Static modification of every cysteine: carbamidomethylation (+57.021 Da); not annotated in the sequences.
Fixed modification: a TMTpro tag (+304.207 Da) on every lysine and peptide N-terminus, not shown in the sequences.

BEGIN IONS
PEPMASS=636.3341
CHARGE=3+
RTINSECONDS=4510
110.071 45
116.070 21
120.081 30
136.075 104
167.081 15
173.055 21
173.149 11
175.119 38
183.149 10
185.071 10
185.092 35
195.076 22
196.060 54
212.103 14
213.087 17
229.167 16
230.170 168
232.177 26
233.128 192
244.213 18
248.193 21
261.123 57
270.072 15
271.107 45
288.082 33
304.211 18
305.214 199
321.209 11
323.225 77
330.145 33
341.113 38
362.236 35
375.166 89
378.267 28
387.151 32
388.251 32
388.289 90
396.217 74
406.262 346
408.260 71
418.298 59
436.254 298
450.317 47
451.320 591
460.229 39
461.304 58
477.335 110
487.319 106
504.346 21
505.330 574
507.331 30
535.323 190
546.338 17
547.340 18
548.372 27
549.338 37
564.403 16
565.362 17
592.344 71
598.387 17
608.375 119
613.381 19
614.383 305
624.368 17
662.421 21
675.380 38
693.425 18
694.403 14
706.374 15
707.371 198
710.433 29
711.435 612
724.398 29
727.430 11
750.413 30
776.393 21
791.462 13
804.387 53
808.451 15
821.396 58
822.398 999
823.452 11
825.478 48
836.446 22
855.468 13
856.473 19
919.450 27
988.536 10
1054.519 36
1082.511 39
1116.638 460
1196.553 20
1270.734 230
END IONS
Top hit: MVGDDPYNPYK
Reliability: 99%
Modifications: only the fixed ones
Elemental formula: C74[13C]14H133N15[15N]4O25S
Mass error: +0.7 ppm
Order not fixed by the main ion series: none
Annotated peaks:
136.075	Y immonium
173.055	internal GD
185.092	internal DP-CO
212.103	internal NP
213.087	internal DP
233.128	internal PY-CO
261.123	internal PY
288.082	internal GDD
305.214	whole tag
375.166	internal PYN
387.151	internal VGDD
408.260	a1
436.254	b1
451.320	y1
507.331	a2
535.323	b2
592.344	b3
614.383	y2
693.425	y3-H2O
694.403	y3-NH3
707.371	b4
711.435	y3
804.387	b5-H2O
808.451	y4-NH3
822.398	b5
825.478	y4
919.450	b6
988.536	y5
1054.519	a7
1082.511	b7
1196.553	b8

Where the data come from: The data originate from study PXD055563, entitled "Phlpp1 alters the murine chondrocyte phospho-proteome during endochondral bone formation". Derived from Mus musculus. The protease used was trypsin. The spectra were recorded on Orbitrap Fusion Lumos.